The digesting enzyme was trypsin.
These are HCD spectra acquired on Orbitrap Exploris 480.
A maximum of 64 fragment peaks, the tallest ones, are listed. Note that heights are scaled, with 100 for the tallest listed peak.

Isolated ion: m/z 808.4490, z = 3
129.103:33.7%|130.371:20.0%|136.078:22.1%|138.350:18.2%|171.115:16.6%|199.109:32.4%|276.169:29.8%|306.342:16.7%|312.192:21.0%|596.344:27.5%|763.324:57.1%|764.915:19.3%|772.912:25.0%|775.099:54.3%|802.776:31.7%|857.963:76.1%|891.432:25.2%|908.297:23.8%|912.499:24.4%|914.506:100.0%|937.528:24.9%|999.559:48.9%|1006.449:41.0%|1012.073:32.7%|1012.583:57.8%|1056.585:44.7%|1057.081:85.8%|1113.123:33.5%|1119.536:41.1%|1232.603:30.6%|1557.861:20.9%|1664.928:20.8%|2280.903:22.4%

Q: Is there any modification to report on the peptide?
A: None.

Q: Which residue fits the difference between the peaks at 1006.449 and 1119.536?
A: The gap comes to 113.087. The residue that fits is leucine or isoleucine (L/I), residue mass 113.084.

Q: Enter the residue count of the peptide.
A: Residues: 23.

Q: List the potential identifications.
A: TPLNGILGIAQLLLDKGGDEETR (firm, 99%)

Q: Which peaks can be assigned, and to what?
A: 276.169 y2, 763.324 y7, 891.432 y8, 1006.449 y9, 1119.536 y10, 1232.603 y11, 772.912 y14(2+), 857.963 y16(2+), 914.506 y17(2+), 999.559 y19(2+), 1056.585 y20(2+), 1113.123 y21(2+), 199.109 b2, 312.192 b3, 596.344 b6, 171.115 a2, 802.776 precursor-NH3(3+), 1057.081 y20(2+) 13C

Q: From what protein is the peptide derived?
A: histidine kinase (C3Y92_19400, A0A4P6HUV4, Solidesulfovibrio carbinolicus), residues 205 to 227.

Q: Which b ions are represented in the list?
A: b2, b3 and b6.

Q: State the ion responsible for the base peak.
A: It is y17(2+) at m/z 914.506: the last 17 residues (LGIAQLLLDKGGDEETR), charge 2+.